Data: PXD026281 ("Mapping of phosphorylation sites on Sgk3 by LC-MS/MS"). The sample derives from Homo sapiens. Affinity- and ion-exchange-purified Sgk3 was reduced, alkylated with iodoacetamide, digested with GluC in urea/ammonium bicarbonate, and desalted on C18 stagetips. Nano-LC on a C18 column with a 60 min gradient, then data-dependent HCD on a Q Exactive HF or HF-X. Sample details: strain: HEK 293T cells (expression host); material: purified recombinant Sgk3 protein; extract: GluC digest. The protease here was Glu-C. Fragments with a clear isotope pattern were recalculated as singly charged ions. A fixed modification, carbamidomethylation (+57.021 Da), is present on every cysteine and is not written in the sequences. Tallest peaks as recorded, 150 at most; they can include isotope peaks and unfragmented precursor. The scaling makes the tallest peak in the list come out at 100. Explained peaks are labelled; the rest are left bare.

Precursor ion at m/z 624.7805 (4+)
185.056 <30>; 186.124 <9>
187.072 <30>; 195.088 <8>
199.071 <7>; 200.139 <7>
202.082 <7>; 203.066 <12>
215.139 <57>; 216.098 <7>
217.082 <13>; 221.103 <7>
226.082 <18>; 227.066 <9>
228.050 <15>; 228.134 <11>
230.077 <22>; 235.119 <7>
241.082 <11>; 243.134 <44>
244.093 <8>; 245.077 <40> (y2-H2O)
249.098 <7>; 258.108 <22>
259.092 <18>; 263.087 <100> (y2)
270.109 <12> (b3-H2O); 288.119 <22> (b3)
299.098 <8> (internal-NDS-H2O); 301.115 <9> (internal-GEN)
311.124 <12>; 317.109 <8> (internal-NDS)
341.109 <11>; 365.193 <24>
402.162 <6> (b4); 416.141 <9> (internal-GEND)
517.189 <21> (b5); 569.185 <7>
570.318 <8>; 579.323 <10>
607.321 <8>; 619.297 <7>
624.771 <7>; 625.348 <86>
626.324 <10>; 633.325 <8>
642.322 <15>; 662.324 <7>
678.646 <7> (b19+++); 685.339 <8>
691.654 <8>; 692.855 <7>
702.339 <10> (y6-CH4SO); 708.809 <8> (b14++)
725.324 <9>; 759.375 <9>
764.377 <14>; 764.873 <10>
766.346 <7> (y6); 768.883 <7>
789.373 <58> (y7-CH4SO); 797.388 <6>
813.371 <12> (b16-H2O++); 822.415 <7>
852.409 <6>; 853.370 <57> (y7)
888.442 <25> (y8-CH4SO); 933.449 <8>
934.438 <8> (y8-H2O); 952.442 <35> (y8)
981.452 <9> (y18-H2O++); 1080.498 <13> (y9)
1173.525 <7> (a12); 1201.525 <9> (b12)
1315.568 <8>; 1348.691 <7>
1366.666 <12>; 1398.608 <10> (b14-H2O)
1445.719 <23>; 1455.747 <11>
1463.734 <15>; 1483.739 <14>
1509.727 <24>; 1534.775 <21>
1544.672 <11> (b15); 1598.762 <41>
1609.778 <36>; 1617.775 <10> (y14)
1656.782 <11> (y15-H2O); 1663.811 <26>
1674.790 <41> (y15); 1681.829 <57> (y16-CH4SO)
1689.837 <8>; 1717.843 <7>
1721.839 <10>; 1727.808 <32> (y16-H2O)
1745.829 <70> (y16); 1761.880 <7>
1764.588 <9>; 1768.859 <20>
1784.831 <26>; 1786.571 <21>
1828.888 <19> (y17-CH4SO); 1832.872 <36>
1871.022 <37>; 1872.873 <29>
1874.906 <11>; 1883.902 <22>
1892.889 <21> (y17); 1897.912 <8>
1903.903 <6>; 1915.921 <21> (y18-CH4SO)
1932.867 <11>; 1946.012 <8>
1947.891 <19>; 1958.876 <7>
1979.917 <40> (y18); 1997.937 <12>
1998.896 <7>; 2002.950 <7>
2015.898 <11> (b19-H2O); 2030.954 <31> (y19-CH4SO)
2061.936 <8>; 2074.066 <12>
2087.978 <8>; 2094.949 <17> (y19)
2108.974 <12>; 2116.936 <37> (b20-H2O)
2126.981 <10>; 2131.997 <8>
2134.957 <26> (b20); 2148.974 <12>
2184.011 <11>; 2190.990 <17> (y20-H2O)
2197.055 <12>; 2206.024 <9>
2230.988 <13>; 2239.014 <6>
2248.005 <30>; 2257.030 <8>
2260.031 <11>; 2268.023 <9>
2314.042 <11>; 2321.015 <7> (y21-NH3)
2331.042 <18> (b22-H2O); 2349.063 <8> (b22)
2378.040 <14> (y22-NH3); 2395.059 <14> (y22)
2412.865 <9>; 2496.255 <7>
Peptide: TGENDSFAGKGHTNQVSRM(+15.99)TVDE, probability 99%
Mods: oxidation on M19 | Chemical formula: C100H158N32O41S | Theoretical neutral mass: 2495.0983 Da | Precursor mass error: -2.2 ppm | Intensity explained: 41% | Protein match: WD repeat-containing protein 1 (WDR1, O75083) | Location: 353-375 | Taxon: Homo sapiens | Measured neutral mass: 2495.093 Da | Residues the ladder does not order: G2-E3, K10-H12, T13-N14, R18-M19